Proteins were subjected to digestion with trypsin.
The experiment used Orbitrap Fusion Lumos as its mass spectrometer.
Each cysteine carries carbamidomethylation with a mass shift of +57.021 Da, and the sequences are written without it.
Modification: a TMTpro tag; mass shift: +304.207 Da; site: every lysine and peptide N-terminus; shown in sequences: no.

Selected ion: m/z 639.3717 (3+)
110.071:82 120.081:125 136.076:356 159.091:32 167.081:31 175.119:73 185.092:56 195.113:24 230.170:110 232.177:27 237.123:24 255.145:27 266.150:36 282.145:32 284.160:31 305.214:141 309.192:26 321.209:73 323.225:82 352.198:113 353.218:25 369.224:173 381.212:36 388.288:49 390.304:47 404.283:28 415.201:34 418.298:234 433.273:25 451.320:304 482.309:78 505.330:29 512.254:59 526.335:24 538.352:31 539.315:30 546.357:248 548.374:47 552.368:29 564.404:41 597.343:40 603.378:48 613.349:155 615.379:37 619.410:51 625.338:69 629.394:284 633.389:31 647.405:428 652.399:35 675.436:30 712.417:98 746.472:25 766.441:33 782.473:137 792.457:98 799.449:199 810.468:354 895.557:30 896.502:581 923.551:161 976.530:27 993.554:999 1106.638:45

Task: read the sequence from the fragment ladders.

Precursor m/z = 639.3717, charge = 3+, neutral mass = 1915.093 Da.

From a start of water plus a proton (19.018), the y ions read from the C-terminal end:
y1 175.119: +156.101 = R
y3 369.224: +194.105 = perhaps P + P
y4 482.309: +113.085 = L/I
y5 613.349: +131.040 = M
y6 712.417: +99.068 = V
y7 799.449: +87.032 = S
y8 896.502: +97.053 = P
y9 993.554: +97.052 = P
y10 1106.638: +113.084 = L/I
Last y ion to whole peptide (MH+): 809.46 = a gap that this step does not resolve

From the N-terminus, the b series, with one proton (1.007) as its origin:
b1 418.298: +417.291 = L/I with the terminal +304.21
b2 546.357: +128.059 = Q
b3 647.405: +101.048 = T
b4 810.468: +163.063 = Y
b5 923.551: +113.083 = L/I

What the steps support is LQTYLPPSVML(194.105 Da)R; they leave the rest open. I and L are not distinguished.

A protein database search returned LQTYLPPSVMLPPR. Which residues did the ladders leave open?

194.105 = PP (calculated 194.106)
Calculated mass 1915.093 Da; observed 1915.093 Da.

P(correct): 99%
Labelled peaks: 175.119 = y1, 369.224 = y3, 482.309 = y4, 613.349 = y5, 712.417 = y6, 799.449 = y7, 896.502 = y8, 993.554 = y9, 1106.638 = y10, 418.298 = b1, 546.357 = b2, 647.405 = b3, 810.468 = b4, 923.551 = b5, 255.145 = y2-NH3, 352.198 = y3-NH3, 976.530 = y9-NH3, 629.394 = b3-H2O, 792.457 = b4-H2O, 390.304 = a1, 619.410 = a3, 782.473 = a4, 895.557 = a5, 167.081 = internal-PS-H2O, 185.092 = internal-PS, 195.113 = internal-PP, 266.150 = internal-PSV-H2O, 282.145 = internal-PPS, 284.160 = internal-PSV, 381.212 = internal-PPSV, 415.201 = internal-PSVM, 512.254 = internal-PPSVM, 625.338 = internal-PPSVML, 136.076 = Y immonium, 305.214 = cleaved tag